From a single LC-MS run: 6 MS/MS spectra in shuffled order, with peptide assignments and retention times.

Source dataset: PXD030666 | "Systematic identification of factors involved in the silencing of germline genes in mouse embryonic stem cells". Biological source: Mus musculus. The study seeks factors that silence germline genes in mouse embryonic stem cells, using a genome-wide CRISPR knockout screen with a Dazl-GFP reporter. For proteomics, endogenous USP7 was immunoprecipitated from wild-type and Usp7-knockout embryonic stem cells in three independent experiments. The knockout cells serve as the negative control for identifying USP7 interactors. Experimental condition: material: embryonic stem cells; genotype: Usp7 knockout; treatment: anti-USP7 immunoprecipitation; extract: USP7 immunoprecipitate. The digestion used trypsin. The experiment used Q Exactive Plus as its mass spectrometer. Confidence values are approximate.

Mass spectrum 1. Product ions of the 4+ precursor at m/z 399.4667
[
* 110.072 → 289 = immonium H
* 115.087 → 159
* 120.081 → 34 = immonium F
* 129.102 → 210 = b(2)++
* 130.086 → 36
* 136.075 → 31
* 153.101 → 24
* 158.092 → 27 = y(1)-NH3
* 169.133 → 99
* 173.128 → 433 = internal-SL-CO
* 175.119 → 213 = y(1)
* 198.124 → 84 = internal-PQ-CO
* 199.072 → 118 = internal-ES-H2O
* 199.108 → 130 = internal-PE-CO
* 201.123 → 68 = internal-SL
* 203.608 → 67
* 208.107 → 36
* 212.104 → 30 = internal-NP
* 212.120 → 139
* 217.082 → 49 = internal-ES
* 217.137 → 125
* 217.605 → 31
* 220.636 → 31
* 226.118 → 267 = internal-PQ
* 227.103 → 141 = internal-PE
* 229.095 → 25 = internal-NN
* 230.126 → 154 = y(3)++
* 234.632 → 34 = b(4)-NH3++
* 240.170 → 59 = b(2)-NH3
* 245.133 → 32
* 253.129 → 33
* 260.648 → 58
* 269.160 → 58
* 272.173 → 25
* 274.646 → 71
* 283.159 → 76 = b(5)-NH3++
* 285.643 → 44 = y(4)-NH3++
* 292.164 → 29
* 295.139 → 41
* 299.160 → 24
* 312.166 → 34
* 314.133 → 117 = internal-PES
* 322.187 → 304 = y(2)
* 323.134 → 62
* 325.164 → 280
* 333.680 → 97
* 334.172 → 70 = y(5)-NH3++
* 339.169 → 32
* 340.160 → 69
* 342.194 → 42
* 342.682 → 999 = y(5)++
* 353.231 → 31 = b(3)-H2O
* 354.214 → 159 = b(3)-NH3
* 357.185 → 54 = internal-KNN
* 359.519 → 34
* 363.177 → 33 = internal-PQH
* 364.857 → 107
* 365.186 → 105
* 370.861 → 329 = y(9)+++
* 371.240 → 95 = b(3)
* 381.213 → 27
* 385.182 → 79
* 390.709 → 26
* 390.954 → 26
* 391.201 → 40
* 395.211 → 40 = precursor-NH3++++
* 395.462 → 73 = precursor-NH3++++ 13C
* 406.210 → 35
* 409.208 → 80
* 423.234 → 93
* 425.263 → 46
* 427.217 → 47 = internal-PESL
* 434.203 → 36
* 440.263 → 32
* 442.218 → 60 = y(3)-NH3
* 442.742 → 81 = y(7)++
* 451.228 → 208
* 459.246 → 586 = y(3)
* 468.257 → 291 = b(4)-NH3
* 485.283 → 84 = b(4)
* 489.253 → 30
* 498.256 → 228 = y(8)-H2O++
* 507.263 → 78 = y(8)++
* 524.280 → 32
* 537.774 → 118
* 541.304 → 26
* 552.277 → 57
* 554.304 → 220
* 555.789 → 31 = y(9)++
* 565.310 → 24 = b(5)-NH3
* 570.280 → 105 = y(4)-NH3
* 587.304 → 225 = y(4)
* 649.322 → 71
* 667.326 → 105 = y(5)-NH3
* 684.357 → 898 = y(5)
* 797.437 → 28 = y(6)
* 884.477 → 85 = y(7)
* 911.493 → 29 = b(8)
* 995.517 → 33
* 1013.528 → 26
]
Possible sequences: {"KKNNPESLPQHFR": "confident, 99%"}
RT: 42.5 min

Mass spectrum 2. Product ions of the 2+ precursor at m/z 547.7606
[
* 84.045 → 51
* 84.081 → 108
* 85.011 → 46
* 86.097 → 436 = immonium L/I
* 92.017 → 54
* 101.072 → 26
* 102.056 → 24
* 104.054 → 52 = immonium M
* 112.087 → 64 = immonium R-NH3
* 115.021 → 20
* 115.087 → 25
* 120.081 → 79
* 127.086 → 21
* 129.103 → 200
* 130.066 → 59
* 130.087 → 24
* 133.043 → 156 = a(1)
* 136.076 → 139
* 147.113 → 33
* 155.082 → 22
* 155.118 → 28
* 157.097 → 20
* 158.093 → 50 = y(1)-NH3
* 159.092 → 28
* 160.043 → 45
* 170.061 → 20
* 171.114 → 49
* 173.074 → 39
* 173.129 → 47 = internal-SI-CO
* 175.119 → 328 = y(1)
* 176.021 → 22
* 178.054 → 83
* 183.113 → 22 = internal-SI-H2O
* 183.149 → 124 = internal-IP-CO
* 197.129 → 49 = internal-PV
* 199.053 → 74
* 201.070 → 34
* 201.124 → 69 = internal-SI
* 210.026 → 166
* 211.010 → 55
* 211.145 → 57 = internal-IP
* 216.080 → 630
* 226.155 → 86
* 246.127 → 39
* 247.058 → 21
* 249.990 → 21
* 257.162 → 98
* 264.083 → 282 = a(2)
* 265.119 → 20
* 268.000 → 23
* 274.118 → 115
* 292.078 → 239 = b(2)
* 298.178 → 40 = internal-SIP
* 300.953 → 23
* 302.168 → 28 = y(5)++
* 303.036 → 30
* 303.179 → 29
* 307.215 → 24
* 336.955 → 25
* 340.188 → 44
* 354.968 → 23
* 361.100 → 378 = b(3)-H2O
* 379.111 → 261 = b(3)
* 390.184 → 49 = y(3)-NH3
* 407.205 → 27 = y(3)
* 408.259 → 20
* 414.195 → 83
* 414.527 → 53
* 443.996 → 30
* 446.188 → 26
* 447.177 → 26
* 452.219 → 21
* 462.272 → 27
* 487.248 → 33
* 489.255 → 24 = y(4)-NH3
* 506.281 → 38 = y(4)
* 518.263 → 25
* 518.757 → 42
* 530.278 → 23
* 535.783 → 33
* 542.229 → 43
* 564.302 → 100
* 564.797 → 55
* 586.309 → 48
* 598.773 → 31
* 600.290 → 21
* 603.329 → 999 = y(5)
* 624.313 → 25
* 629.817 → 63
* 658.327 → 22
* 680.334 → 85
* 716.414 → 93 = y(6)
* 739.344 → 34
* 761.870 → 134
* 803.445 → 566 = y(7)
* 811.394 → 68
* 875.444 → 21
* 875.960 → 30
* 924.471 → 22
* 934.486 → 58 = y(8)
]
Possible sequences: {"C[Carbamidomethyl]MSIPVTMR": "confident, 99%"}
RT: 87.8 min

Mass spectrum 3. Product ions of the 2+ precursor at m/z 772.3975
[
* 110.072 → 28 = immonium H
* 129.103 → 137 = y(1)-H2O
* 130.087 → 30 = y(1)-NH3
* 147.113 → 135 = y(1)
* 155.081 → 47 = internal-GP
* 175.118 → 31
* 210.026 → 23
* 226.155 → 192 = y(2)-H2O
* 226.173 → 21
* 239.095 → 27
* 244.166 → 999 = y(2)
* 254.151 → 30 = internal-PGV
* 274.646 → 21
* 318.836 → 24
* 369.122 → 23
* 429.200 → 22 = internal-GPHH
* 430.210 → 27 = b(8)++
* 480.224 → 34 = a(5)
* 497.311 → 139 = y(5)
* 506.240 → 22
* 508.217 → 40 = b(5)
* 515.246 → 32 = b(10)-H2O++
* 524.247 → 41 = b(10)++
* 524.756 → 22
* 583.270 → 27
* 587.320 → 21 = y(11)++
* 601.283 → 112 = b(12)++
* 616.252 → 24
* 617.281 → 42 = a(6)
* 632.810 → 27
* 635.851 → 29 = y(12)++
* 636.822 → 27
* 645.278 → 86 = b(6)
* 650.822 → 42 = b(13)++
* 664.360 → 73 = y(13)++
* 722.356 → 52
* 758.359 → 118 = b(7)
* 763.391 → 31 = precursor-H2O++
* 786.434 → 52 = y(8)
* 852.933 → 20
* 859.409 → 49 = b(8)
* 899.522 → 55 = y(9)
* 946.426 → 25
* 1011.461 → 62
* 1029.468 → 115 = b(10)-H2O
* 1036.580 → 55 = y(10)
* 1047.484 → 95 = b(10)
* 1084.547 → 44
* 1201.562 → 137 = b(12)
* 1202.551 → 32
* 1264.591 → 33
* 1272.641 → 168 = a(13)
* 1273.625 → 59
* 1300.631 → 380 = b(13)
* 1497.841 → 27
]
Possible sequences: {"SEGPHHITSTPGVPK": "confident, 99%"}
RT: 41.7 min

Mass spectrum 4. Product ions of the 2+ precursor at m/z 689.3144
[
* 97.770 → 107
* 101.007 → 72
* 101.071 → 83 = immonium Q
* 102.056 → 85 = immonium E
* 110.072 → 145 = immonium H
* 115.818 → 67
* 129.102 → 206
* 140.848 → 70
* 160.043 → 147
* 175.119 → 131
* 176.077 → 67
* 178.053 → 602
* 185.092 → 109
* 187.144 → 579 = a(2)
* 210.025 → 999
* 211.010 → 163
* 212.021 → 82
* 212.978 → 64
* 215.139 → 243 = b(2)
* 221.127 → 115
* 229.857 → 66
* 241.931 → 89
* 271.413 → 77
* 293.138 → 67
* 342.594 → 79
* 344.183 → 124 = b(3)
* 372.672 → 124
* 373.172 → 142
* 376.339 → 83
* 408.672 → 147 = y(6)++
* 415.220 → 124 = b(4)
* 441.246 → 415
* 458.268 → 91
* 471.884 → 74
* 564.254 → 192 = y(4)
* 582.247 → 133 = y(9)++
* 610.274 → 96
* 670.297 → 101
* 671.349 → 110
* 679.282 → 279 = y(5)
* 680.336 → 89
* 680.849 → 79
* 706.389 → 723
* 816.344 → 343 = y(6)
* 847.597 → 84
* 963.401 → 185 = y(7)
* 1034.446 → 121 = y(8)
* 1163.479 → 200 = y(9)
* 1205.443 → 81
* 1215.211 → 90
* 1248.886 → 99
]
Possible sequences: {"TLEAFHDTC[Carbamidomethyl]RQ": "confident, 99%"}
RT: 52.1 min

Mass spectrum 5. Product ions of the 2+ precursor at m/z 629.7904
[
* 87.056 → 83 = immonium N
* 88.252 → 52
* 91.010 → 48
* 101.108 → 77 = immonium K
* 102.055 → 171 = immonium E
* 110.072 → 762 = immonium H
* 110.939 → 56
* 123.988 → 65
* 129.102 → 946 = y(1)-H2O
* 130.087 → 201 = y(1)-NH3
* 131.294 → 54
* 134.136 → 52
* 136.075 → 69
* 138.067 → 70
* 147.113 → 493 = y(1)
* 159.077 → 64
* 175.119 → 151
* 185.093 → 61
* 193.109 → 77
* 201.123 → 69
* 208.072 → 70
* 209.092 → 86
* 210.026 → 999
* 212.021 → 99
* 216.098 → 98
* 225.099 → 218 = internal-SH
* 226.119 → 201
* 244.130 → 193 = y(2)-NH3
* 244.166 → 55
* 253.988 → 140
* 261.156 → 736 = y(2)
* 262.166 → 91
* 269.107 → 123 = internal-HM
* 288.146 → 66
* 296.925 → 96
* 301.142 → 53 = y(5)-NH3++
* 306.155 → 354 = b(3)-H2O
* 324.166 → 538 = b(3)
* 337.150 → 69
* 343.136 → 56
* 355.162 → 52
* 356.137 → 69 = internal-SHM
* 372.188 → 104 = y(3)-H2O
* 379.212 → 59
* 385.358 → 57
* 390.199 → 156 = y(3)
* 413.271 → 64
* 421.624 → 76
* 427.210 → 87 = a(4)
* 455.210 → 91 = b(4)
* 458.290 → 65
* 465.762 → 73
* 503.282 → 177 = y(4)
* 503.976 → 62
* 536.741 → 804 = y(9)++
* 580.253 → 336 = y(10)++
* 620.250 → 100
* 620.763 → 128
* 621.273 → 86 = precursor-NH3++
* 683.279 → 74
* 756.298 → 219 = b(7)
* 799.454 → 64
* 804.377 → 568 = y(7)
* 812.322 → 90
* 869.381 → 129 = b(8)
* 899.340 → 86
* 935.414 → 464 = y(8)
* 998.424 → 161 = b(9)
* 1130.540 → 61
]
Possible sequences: {"VSHMGEDLENK": "confident, 99%"}
RT: 38.9 min

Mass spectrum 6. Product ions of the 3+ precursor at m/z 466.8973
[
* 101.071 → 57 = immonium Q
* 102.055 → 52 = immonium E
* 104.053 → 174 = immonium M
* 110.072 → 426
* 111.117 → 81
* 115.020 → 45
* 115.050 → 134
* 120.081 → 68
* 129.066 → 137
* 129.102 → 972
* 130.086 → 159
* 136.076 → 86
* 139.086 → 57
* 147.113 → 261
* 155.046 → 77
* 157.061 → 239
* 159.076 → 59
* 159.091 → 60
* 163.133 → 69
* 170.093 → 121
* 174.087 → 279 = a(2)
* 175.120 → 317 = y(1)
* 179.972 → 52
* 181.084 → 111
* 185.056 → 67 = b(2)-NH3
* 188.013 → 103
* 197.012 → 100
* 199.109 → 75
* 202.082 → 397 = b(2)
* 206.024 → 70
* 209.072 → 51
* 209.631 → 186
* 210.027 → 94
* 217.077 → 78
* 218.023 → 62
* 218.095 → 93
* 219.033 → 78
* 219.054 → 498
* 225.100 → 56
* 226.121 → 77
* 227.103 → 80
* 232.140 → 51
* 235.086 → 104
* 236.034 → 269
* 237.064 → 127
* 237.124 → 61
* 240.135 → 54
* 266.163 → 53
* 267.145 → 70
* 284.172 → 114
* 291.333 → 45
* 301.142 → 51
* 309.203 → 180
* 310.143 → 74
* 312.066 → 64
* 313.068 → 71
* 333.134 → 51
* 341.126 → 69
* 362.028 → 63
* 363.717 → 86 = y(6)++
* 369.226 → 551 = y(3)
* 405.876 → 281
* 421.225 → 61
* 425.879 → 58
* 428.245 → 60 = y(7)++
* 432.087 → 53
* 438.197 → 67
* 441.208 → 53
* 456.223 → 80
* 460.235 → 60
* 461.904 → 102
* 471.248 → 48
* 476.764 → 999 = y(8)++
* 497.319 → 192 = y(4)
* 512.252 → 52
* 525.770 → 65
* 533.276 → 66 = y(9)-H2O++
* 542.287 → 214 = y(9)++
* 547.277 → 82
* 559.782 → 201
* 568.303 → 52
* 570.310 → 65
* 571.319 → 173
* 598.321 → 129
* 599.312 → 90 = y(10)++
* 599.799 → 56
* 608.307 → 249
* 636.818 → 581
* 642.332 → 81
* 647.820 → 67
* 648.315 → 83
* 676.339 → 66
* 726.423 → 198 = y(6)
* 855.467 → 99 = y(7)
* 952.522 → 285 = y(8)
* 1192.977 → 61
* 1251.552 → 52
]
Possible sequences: {"NSNMPETQKPPR": "confident, 99%"}
RT: 32.5 min